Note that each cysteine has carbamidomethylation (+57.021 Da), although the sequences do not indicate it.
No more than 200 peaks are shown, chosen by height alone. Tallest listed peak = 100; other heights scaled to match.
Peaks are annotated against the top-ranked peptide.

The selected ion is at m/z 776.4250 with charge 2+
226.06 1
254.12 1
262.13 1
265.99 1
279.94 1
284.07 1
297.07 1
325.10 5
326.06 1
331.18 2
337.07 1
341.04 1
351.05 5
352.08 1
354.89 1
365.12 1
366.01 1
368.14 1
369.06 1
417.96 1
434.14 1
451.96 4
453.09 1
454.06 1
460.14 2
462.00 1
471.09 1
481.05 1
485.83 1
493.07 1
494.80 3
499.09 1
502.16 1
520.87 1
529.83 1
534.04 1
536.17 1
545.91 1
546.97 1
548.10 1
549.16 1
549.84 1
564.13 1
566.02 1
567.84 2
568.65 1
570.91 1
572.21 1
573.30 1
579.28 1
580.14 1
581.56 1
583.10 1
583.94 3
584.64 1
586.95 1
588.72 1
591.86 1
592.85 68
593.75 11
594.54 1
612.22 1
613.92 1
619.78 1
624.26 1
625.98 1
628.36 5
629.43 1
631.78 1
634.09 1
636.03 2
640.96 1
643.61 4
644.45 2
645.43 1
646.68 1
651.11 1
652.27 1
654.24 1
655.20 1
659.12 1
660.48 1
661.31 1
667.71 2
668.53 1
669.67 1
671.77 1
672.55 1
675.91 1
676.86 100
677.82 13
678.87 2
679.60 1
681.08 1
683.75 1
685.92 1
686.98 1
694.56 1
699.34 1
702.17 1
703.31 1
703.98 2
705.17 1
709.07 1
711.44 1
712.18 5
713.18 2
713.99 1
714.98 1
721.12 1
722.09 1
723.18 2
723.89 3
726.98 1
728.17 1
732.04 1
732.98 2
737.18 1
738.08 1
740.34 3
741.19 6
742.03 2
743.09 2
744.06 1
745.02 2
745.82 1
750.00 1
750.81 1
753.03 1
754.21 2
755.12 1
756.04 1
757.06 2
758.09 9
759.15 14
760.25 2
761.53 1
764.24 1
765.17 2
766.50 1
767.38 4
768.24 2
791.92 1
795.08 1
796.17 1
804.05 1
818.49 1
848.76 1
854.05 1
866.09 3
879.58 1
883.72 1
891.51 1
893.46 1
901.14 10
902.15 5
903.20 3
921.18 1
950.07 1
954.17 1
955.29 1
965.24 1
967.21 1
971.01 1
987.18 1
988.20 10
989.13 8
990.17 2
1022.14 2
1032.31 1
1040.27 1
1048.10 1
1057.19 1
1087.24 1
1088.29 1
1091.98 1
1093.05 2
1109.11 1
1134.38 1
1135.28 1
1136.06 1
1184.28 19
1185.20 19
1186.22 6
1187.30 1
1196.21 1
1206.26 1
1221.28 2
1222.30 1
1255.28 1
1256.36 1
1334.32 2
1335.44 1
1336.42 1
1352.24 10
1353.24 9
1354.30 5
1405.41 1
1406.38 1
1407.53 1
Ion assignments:
y4 460.14
y8 901.14
y9 +S 988.20
y11 +PV 1184.28
y11^2 592.85
y12^2 +A 628.36
y13 +P 1352.24
y13^2 676.86
b4-17 351.05
precursor-18^2 767.38
b4-17 M+1 352.08
y8 M+1 902.15
y9 M+1 989.13
y13 M+1 1353.24
Top candidate: AKPAPVSPTNEELAK
Conf.: firm
PTMs: none | Calculated monoisotopic mass: 1550.8304 Da | Precursor mass error: +3.2 ppm | Backbone bonds with an ion: 6 of 14 | Precursor neutral mass: 1550.835 Da

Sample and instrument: Cleavage enzyme: trypsin. Peptides were fragmented with CID. The fragment scans are low resolution (about ±0.5 m/z).